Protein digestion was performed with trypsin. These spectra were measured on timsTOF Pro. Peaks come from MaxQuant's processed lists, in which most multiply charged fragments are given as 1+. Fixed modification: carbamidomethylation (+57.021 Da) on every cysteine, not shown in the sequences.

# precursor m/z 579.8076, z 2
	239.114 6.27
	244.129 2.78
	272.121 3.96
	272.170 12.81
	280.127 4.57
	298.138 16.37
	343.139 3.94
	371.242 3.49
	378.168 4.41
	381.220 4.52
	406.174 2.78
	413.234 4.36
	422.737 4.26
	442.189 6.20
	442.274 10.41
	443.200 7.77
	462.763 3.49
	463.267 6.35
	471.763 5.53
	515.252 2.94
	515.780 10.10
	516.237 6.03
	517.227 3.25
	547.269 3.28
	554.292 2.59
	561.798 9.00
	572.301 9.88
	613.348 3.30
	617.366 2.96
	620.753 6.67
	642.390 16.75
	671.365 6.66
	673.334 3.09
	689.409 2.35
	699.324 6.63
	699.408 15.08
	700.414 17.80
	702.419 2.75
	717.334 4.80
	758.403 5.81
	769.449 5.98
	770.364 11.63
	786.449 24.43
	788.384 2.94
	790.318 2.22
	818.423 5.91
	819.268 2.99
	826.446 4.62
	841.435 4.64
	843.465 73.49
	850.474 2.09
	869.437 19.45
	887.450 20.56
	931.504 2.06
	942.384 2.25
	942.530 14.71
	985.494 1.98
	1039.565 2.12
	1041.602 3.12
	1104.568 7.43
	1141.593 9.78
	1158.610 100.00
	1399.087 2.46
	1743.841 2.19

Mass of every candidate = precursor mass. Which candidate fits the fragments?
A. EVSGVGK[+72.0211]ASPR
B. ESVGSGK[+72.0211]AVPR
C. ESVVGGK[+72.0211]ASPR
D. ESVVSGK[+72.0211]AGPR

Answer: B

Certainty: highly likely
Assignments: 244.129 int. SVG, 272.170 y2, 298.138 b3-H2O, 371.242 y3, 413.234 y8-H2O(2+), 442.189 b5-H2O, 442.274 y4, 462.763 y9-H2O(2+), 463.267 y9-NH3(2+), 471.763 y9(2+), 517.227 b6, 642.390 y5, 699.324 b7-H2O, 699.408 y6, 717.334 b7, 770.364 b8-H2O, 786.449 y7, 788.384 b8, 826.446 y8-NH3, 843.465 y8, 869.437 b9-H2O, 887.450 b9, 942.530 y9, 1158.610 prec